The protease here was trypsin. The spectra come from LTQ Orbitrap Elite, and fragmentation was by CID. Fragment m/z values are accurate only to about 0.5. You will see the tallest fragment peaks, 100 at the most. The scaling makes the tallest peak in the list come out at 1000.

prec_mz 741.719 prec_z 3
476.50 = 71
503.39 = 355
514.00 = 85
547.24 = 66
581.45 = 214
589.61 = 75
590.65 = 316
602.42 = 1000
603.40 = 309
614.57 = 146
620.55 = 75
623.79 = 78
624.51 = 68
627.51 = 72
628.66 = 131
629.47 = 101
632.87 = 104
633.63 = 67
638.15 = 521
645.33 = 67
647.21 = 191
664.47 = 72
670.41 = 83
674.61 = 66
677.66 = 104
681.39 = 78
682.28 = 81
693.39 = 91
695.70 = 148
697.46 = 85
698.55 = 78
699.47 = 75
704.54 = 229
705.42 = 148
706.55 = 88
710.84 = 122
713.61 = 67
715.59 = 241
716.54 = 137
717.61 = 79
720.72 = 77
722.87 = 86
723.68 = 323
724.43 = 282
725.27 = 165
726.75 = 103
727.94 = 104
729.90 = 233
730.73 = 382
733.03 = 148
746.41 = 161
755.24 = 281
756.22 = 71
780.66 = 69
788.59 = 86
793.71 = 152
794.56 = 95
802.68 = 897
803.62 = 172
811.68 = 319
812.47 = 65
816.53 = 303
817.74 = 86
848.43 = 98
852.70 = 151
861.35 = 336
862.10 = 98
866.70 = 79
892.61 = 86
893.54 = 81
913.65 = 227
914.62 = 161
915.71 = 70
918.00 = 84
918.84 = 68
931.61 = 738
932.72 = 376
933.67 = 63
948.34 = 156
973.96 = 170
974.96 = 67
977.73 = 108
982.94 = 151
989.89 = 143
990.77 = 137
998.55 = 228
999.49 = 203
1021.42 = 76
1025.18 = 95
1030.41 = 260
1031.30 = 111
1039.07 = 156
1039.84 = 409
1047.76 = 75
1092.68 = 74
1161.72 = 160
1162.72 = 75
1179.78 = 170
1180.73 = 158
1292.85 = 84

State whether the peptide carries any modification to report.
Nope.

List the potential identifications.
NLTYKDIEDSIDTIVNEIK
Probability correct: 0.99

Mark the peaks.
503.39 [y4] | 602.42 [y5] | 715.59 [y6] | 816.53 [y7] | 931.61 [y8] | 802.68 [y14++] | 866.70 [y15++] | 948.34 [y16++] | 998.55 [y17++] | 620.55 [b5] | 1092.68 [b9] | 590.65 [b10++] | 704.54 [b12++] | 811.68 [b14++] | 861.35 [b15++] | 918.00 [b16++] | 1039.07 [b18++] | 697.46 [y6-H2O] | 638.15 [b11-H2O++] | 603.40 [y5 13C] | 716.54 [y6 13C] | 932.72 [y8 13C]

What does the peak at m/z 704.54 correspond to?
m/z 704.54 corresponds to b12++, i.e. the first 12 residues (NLTYKDIEDSID), charge 2+.

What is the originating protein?
Phosphoribosylformylglycinamidine synthase (purL, A0AAX3H3P0), residues 1039 to 1057 (shared; other genes: 2).

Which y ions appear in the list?
y4, y5, y6, y7, y8, y14, y15, y16 and y17.

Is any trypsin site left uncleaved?
The enzyme failed to cut after K5, giving a count of 1.